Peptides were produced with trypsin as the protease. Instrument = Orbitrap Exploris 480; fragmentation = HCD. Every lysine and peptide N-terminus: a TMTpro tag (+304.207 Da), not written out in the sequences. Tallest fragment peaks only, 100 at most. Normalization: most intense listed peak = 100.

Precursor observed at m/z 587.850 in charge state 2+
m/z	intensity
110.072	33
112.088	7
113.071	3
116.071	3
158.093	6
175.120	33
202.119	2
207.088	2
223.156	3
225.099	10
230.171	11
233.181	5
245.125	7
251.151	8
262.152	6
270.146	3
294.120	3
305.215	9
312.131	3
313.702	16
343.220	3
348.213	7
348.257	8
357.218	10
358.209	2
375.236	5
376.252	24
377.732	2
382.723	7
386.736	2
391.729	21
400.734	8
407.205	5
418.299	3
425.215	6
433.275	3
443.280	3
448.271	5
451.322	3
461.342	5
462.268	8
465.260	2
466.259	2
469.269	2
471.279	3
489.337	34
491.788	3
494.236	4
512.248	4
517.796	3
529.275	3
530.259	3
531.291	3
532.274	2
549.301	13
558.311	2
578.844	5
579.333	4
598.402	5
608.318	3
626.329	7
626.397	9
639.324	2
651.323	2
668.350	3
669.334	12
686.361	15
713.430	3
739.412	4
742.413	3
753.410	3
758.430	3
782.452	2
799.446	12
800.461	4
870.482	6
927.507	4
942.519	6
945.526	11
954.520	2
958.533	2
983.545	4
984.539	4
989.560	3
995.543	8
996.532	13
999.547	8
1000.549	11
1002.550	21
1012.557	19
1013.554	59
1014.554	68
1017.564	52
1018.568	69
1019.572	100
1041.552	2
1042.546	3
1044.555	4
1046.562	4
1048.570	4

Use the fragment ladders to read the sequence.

With a charge of 2+, the precursor at m/z 587.850 amounts to 1173.685 Da as a neutral molecule.

The y series goes from the C-terminus, and its starting value is water plus a proton (19.018):
y1 175.120: +156.102 = R
y2 262.152: +87.032 = S
y3 375.236: +113.084 = L/I
y4 462.268: +87.032 = S
y5 549.301: +87.033 = S
y6 686.361: +137.060 = H
y7 799.446: +113.085 = L/I
Step from the last y ion to MH+: 375.25 = A with the terminal +304.21

b series, reading in from the N-terminus, initial value a proton (1.007):
b1 376.252: +375.245 = A with the terminal +304.21
b2 489.337: +113.085 = L/I
b3 626.397: +137.060 = H
b4 713.430: +87.033 = S
b5 800.461: +87.031 = S
From the final b ion to the whole peptide (MH+ minus water): 356.22 = residues left unassigned

AIHSSLSR is the matched peptide, and its calculated mass is 1173.679 Da. Telling L from I takes more than these masses.

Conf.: 99%
Matched peaks: 489.337 is b2; 175.120 is y1; 110.072 is Imm-H; 376.252 is b1; 391.729 is b5-H2O++; 686.361 is y6; 549.301 is y5; 799.446 is y7; 669.334 is y6-NH3; 357.218 is b4++; 626.397 is b3; 305.215 is tag ion; 348.257 is a1; 462.268 is y4; 400.734 is b5++; 348.213 is b4-H2O++; 112.088 is Imm-R-NH3; 245.125 is y2-NH3; 425.215 is internal IHSS; 158.093 is y1-NH3; 262.152 is y2; 578.844 is precursor-H2O++; 448.271 is b6-H2O++; 461.342 is a2; 375.236 is y3; 598.402 is a3; 800.461 is b5; 579.333 is precursor-NH3++; 713.430 is b4; 312.131 is internal HSS; 531.291 is y5-H2O; 491.788 is b7-H2O++; 668.350 is y6-H2O; 294.120 is internal HSS-H2O; 358.209 is y3-NH3; 782.452 is b5-H2O; 532.274 is y5-NH3